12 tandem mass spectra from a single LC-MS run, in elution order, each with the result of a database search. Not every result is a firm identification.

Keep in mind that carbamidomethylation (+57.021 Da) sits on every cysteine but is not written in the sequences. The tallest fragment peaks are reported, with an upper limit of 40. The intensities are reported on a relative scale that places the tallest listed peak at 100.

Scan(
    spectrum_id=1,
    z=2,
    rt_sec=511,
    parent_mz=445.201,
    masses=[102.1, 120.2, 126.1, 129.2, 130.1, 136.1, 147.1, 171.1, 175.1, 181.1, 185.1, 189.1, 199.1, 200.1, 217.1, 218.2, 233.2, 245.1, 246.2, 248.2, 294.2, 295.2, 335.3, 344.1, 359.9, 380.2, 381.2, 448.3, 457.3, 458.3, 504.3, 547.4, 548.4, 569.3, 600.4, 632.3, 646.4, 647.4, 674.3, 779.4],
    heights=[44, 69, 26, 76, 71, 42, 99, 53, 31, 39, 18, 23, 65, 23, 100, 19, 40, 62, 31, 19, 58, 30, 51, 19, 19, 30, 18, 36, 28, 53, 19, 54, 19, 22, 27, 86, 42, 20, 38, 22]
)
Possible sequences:
- ESSEYFK [98%]
Source protein: Vinylacetyl-CoA Delta-isomerase (Nmar_0207, A9A1Y2)
Species: Nitrosopumilus maritimus
Observed mass: 888.387 Da
What each peak is: 147.1 = y1, 294.2 = y2, 457.3 = y3, 217.1 = b2, 129.2 = y1-H2O, 569.3 = y4-NH3, 199.1 = b2-H2O, 102.1 = a1, 189.1 = a2, 120.2 = imm(F), 136.1 = imm(Y)

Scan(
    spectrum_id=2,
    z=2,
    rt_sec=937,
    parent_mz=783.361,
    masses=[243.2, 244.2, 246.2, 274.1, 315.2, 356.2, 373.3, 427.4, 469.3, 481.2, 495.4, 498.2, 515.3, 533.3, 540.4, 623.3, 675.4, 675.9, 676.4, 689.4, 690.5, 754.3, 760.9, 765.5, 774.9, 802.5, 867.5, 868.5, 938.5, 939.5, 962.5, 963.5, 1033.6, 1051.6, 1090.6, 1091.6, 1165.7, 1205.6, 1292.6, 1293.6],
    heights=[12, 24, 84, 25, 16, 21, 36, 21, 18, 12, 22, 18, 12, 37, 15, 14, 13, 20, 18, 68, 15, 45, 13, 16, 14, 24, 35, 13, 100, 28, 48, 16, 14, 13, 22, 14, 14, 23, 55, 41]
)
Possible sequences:
- NGNDNIALMQCTSK [99%]
Source protein: N-acylneuraminate-9-phosphate synthase (Nmar_0131, A9A1R0)
Species: Nitrosopumilus maritimus
Observed mass: 1564.707 Da
What each peak is: 495.4 = y4, 623.3 = y5, 754.3 = y6, 867.5 = y7, 938.5 = y8, 1051.6 = y9, 1165.7 = y10, 515.3 = b5, 1033.6 = y9-H2O, 498.2 = b5-NH3, 373.3 = a4, 868.5 = y7+i, 939.5 = y8+i

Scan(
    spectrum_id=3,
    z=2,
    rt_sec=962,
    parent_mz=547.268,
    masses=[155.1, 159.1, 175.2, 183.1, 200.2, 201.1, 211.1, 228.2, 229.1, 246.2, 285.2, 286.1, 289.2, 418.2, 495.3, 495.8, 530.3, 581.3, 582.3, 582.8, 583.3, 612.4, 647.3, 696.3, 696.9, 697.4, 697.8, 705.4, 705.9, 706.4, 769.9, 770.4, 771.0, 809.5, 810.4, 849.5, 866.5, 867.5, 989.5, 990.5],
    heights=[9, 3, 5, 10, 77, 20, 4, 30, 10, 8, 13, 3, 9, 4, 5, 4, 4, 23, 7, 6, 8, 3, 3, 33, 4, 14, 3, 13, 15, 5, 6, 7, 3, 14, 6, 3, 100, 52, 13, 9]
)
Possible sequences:
- NLGLDYENR [99%]
Source protein: Band 7 protein (Nmar_0825, A9A5L0)
Species: Nitrosopumilus maritimus
Observed mass: 1092.521 Da
What each peak is: 175.2 = y1, 289.2 = y2, 418.2 = y3, 581.3 = y4, 696.3 = y5, 809.5 = y6, 866.5 = y7, 228.2 = b2, 285.2 = b3, 849.5 = y7-NH3, 211.1 = b2-NH3, 495.3 = b5-H2O, 200.2 = a2, 582.3 = y4+i, 810.4 = y6+i, 867.5 = y7+i

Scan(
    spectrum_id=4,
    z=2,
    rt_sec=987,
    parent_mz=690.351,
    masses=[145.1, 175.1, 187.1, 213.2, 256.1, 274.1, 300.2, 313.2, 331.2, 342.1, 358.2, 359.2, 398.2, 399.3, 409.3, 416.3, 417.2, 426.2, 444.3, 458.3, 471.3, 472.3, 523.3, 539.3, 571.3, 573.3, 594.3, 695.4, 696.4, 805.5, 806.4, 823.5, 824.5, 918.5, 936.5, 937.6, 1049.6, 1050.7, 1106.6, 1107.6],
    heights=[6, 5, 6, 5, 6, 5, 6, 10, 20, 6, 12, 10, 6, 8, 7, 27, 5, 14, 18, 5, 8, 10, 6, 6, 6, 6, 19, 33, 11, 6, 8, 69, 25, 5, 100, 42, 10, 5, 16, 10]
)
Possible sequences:
- GSEGIIQTANYAR [99%]
Source protein: CTP synthase (pyrG, A9A2A4)
Species: Nitrosopumilus maritimus
Observed mass: 1378.687 Da
What each peak is: 175.1 = y1, 409.3 = y3, 523.3 = y4, 594.3 = y5, 695.4 = y6, 823.5 = y7, 936.5 = y8, 1049.6 = y9, 1106.6 = y10, 145.1 = b2, 274.1 = b3, 331.2 = b4, 444.3 = b5, 805.5 = y7-H2O, 806.4 = y7-NH3, 918.5 = y8-H2O, 256.1 = b3-H2O, 313.2 = b4-H2O, 426.2 = b5-H2O, 539.3 = b6-H2O, 416.3 = a5, 696.4 = y6+i, 824.5 = y7+i, 937.6 = y8+i, 1050.7 = y9+i, 1107.6 = y10+i

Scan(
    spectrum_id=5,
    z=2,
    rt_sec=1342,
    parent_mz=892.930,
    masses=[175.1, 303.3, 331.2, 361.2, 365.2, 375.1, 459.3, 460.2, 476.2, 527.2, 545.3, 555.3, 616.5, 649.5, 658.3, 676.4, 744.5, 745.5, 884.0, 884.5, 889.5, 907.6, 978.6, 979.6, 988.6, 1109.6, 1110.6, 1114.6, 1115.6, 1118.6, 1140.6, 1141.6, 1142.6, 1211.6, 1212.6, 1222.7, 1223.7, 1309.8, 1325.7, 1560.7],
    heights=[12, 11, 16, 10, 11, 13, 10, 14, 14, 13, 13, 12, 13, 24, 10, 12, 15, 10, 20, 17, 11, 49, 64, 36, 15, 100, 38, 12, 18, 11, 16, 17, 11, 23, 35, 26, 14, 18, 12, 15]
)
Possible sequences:
- TSGDDSIMAYQEAIKR [99%]
Source protein: Uncharacterized protein (Nmar_1590, A9A608)
Species: Nitrosopumilus maritimus
Observed mass: 1783.845 Da
What each peak is: 175.1 = y1, 303.3 = y2, 616.5 = y5, 744.5 = y6, 907.6 = y7, 978.6 = y8, 1109.6 = y9, 555.3 = y9²⁺, 1222.7 = y10, 1309.8 = y11, 361.2 = b4, 476.2 = b5, 676.4 = b7, 889.5 = y7-H2O, 545.3 = b6-H2O, 658.3 = b7-H2O, 884.0 = precursor-H2O²⁺, 979.6 = y8+i, 1110.6 = y9+i, 1223.7 = y10+i

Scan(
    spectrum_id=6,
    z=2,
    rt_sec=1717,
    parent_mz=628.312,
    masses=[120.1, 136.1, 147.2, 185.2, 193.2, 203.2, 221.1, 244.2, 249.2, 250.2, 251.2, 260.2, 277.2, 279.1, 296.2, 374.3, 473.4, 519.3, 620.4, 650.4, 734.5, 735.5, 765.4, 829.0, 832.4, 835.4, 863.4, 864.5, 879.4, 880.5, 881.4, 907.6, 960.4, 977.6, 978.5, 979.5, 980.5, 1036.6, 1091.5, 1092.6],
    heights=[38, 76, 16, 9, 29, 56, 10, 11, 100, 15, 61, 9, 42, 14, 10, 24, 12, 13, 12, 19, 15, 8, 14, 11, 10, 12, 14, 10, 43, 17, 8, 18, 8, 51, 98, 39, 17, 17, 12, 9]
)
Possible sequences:
- FMNENFVNIK [99%]
Source protein: Spermatogenesis-associated protein 20-like TRX domain-containing protein (Nmar_1191, A9A5T2)
Species: Nitrosopumilus maritimus
Observed mass: 1254.609 Da
What each peak is: 147.2 = y1, 260.2 = y2, 374.3 = y3, 473.4 = y4, 620.4 = y5, 734.5 = y6, 863.4 = y7, 977.6 = y8, 279.1 = b2, 960.4 = y8-NH3, 765.4 = b6-H2O, 978.5 = b8-H2O, 251.2 = a2, 1091.5 = b9-H2O or y9-NH3, 735.5 = y6+i, 979.5 = b8-H2O+i

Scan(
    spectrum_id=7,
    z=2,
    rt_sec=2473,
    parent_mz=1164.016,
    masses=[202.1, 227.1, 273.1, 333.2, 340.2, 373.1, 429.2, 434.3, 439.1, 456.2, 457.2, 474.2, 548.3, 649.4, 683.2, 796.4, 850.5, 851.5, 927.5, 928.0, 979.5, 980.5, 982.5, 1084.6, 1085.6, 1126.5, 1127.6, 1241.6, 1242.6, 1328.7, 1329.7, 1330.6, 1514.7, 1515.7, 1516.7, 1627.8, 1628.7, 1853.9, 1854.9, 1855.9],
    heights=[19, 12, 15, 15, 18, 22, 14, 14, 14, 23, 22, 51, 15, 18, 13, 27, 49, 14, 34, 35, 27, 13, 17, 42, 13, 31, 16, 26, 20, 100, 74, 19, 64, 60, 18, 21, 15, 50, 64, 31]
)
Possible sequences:
- NSGNTPELWSDFESNTNTWK [99%]
Source protein: Water stress and hypersensitive response domain-containing protein (Nmar_1703, A9A2S2)
Species: Nitrosopumilus maritimus
Observed mass: 2326.017 Da
What each peak is: 333.2 = y2, 434.3 = y3, 548.3 = y4, 649.4 = y5, 850.5 = y7, 979.5 = y8, 1126.5 = y9, 1241.6 = y10, 1328.7 = y11, 1514.7 = y12, 1627.8 = y13, 1853.9 = y15, 927.5 = y15²⁺, 202.1 = b2, 373.1 = b4, 474.2 = b5, 456.2 = b5-H2O, 683.2 = b7-NH3, 796.4 = b8-NH3, 982.5 = b9-NH3, 851.5 = y7+i, 980.5 = y8+i, 1127.6 = y9+i, 1242.6 = y10+i, 1329.7 = y11+i, 1515.7 = y12+i, 1628.7 = y13+i, 1854.9 = y15+i

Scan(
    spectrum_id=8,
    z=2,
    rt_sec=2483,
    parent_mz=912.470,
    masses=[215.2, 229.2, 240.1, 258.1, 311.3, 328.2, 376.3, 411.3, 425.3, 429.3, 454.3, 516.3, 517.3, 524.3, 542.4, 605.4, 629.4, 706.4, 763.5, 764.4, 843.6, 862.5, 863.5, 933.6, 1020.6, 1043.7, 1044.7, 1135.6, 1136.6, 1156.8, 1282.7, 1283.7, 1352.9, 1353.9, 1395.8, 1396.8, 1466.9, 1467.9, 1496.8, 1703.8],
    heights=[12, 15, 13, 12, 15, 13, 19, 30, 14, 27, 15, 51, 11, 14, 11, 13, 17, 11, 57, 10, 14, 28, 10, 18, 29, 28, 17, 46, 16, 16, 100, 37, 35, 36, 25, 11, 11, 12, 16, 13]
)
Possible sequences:
- LDVTLFDSAVGTTEDIK [99%]
Source protein: protein-synthesizing GTPase (Nmar_0072, A9A111)
Species: Nitrosopumilus maritimus
Observed mass: 1822.925 Da
What each peak is: 605.4 = y5, 706.4 = y6, 763.5 = y7, 862.5 = y8, 933.6 = y9, 1020.6 = y10, 1135.6 = y11, 1282.7 = y12, 1395.8 = y13, 1496.8 = y14, 229.2 = b2, 328.2 = b3, 429.3 = b4, 542.4 = b5, 411.3 = b4-H2O, 524.3 = b5-H2O, 1043.7 = b10-H2O, 764.4 = y7+i, 863.5 = y8+i, 1044.7 = b10-H2O+i, 1136.6 = y11+i, 1283.7 = y12+i, 1396.8 = y13+i

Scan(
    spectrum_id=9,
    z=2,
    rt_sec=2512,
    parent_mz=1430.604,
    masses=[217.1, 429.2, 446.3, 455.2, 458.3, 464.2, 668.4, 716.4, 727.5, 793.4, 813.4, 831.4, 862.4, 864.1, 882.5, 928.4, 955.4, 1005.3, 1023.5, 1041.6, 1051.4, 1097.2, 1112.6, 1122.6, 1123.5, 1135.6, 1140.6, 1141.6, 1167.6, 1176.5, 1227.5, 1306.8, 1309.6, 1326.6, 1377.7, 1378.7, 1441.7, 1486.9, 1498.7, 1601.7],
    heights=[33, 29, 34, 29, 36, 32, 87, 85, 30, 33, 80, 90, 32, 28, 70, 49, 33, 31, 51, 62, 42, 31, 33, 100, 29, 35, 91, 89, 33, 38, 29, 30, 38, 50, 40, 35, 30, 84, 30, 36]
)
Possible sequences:
- EEDVKDDPLVWNCFNANDFSESET [90%]
Source protein: Uncharacterized protein (Nmar_1445, A9A3S9)
Species: Nitrosopumilus maritimus
Observed mass: 2859.193 Da
What each peak is: 716.4 = b6, 831.4 = b7, 1041.6 = b9, 1140.6 = b10, 1326.6 = b11, 1306.8 = b22²⁺, 455.2 = b4-H2O, 813.4 = b7-H2O, 1023.5 = b9-H2O, 1122.6 = b10-H2O, 1309.6 = b11-NH3, 1112.6 = a10, 928.4 = y8 or b8

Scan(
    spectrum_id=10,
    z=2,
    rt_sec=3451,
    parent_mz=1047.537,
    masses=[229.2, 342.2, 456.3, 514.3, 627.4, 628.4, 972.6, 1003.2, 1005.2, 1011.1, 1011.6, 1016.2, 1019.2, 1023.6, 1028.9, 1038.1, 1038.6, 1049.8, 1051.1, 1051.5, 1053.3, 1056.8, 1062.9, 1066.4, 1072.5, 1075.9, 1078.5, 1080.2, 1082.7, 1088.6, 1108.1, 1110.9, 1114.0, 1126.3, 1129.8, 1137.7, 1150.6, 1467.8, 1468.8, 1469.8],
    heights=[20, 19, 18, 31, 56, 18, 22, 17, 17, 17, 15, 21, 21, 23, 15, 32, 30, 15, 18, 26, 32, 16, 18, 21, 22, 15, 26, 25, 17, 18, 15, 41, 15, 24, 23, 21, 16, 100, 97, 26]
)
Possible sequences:
- IGDPMIPFVAGMLSSASSVSK [60%]
Observed mass: 2093.059 Da
What each peak is: 1053.3 = y11, 1467.8 = y15, 514.3 = b5, 627.4 = b6, 1023.6 = b10-H2O, 1038.1 = precursor-H2O²⁺, 628.4 = b6+i, 1468.8 = y15+i

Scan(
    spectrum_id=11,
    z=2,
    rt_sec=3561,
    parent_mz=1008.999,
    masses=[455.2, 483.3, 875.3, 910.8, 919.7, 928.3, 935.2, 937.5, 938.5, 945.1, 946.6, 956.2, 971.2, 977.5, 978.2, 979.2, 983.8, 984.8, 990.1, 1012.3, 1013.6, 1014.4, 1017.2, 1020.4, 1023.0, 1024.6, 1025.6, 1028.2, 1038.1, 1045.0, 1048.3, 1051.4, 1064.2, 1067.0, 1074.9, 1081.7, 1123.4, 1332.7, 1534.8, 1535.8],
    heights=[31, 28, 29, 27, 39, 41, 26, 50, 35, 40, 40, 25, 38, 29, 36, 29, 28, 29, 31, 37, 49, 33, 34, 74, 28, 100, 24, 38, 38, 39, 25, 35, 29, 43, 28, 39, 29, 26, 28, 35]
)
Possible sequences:
- APTNVAMFTFPFGDLFNK [60%]
Observed mass: 2015.983 Da
What each peak is: 937.5 = y8, 1332.7 = y11, 1534.8 = y13, 483.3 = b5, 455.2 = a5, 938.5 = y8+i

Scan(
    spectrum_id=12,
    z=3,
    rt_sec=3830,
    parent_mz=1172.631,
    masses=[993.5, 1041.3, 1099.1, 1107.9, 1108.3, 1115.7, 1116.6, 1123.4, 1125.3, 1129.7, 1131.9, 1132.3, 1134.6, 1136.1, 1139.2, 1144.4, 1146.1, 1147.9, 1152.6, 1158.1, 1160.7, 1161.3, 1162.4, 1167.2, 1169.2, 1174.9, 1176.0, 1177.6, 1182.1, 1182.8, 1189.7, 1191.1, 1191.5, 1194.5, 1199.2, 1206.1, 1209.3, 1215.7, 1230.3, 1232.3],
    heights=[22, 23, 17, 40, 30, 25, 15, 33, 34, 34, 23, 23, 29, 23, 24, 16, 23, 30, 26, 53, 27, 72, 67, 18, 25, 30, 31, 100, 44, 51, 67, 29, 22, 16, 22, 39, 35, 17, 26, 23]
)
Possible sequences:
- ISSLVTGGGASAGPPLGPALGPLGVNIM[+15.9949]EVINAINDK [60%]
Observed mass: 3514.871 Da
What each peak is: 1177.6 = b27²⁺

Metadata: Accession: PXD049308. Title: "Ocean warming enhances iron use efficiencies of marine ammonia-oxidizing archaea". Organism(s): Nitrosopumilus maritimus SCM1. Experimental condition: strain: SCM1; material: whole cells; medium: trace metal clean medium with 1 mM ammonia. Protease: trypsin. The instrument used was Orbitrap Fusion. Fragment tolerance: 0.5 m/z.